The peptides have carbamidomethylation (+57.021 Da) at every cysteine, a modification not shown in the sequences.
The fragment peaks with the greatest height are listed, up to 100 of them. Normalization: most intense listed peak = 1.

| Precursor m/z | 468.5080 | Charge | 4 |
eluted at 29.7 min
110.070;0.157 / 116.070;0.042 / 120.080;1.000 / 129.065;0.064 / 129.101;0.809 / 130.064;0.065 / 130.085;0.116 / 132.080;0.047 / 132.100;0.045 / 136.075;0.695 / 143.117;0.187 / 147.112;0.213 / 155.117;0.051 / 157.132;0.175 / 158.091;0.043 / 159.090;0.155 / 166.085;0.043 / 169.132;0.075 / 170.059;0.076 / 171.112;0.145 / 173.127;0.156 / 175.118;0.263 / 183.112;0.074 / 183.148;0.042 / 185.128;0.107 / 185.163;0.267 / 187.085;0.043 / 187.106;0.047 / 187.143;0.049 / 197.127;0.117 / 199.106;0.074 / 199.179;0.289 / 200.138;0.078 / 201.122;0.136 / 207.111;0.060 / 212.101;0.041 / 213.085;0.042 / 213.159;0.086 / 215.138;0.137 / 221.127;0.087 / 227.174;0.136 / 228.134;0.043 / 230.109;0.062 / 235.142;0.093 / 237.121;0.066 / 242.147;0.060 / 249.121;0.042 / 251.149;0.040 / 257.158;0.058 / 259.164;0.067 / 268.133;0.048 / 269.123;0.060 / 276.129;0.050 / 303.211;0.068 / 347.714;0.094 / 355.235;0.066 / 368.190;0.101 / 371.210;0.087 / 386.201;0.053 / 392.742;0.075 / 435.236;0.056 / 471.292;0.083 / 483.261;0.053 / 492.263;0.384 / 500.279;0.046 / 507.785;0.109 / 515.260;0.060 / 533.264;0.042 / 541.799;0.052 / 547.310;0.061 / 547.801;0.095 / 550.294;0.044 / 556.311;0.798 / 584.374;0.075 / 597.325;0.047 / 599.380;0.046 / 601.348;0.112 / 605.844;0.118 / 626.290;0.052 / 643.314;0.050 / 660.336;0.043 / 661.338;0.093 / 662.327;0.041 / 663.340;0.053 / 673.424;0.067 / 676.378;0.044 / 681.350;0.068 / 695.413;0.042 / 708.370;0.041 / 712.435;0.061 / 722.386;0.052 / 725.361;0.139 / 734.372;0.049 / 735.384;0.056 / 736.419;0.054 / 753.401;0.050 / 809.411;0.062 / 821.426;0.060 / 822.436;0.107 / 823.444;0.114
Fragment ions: 147.112 y1, 303.211 y2, 392.742 y6^2+, 507.785 y8^2+, 556.311 y9^2+, 371.210 y9^3+, 605.844 y10^2+, 386.201 b5, 533.264 b6, 130.085 y1-17, 547.310 y9-18^2+, 547.801 y9-17^2+, 597.325 y10-17^2+, 368.190 b5-18, 515.260 b6-18, 643.314 b7-18, 129.101 a2, 500.279 TEIR internal, 120.080 imm(F)
Best candidate: VGGATFQVPTEIRPDRK - very strong
Elemental formula: C82H135N25O25
Theoretical neutral mass: 1870.0061 Da
Precursor error: -1.7 ppm
Backbone bonds with an ion: 8 of 16
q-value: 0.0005
Measured neutral mass: 1870.003 Da
Residues the ladder does not order: V1-T5, T10-E11, I12-D15

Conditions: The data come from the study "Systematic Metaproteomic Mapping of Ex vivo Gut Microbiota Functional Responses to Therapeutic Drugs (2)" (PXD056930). Recorded for this sample: organism: human gut metagenome; material: feces (ex vivo cultured gut microbiota). Proteolysis: trypsin. The spectra come from Orbitrap Exploris 480, and fragmentation was by HCD.